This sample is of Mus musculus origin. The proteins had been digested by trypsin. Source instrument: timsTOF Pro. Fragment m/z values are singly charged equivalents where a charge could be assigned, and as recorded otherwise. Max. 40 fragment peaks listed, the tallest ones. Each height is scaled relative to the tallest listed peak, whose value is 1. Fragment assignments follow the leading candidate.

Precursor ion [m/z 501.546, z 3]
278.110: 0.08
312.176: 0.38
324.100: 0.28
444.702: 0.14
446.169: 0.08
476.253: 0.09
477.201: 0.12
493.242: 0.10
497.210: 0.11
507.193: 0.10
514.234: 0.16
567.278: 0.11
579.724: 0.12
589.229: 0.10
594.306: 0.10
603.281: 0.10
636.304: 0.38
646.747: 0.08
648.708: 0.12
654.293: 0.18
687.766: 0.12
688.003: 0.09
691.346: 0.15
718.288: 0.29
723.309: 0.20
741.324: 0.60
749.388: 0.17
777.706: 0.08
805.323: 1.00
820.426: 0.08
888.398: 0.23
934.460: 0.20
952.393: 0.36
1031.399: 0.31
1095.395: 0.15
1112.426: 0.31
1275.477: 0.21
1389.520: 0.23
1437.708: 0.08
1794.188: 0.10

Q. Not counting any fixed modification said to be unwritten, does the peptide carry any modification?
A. Yes, list carbamidomethylation on C4 and oxidation on M8.

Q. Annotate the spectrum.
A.
312.176,y2 +HR
514.234,y4 +SD
718.288,y6 +GM[+15.9949]
805.323,y7 +S
952.393,y8 +F
1112.426,y9 +C[+57.0215]
1275.477,y10 +Y
1389.520,y11 +N
497.210,y4-NH3
654.293,y6-CH4SO
741.324,y7-CH4SO
1095.395,y9-NH3
278.110,int NY
324.100,int YC[+57.0215]

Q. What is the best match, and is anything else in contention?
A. LNYC[+57.0215]FSGM[+15.9949]SDHR
Probability correct: 99%
Other possibilities: none close

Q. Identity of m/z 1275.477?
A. It is y10 at m/z 1275.477: the last 10 residues (YCFSGMSDHR), charge 1+.

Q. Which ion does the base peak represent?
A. The annotation at m/z 805.323 is y7, which stands for the last 7 residues (SGMSDHR), charge 1+.